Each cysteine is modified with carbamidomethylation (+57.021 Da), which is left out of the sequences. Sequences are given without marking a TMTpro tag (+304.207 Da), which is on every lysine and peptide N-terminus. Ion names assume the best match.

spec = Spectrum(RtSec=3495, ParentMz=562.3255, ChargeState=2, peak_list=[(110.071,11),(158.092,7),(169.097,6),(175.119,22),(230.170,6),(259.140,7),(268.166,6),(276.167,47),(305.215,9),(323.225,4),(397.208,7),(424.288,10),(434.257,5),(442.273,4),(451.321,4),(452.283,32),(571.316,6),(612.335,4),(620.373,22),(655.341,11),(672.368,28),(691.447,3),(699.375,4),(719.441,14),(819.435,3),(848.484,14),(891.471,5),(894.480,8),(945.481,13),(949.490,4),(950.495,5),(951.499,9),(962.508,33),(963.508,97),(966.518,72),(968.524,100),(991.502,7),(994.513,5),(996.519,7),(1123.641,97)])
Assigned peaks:
175.119 → y1
276.167 → y2
672.368 → y6
452.283 → b1
620.373 → b3
719.441 → b4
848.484 → b5
158.092 → y1-NH3
259.140 → y2-NH3
655.341 → y6-NH3
424.288 → a1
691.447 → a4
1123.641 → parent
268.166 → int(PAV)
397.208 → int(PAVE)
305.215 → intact tag
Peptide call: FPAVETR
Assignment confidence: confident, 99%
Runners-up: none in contention
PTMs: only the fixed ones
Theoretical neutral mass: 1122.6358 Da
Precursor mass error: +0.6 ppm
Cleavages seen: 5 of 6
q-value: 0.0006
From protein: Nck-associated protein 1 (Nckap1, P55161)
Residues the ladder does not order: P2-A3

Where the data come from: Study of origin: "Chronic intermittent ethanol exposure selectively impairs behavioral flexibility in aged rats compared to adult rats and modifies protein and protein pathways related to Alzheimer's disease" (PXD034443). Organism(s): Rattus norvegicus. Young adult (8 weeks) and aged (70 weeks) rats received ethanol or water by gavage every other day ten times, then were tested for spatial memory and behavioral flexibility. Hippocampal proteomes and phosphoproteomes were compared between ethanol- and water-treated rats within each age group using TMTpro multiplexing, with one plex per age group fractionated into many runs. Enzyme used for proteolysis: trypsin. Instrument of acquisition: Q Exactive HF.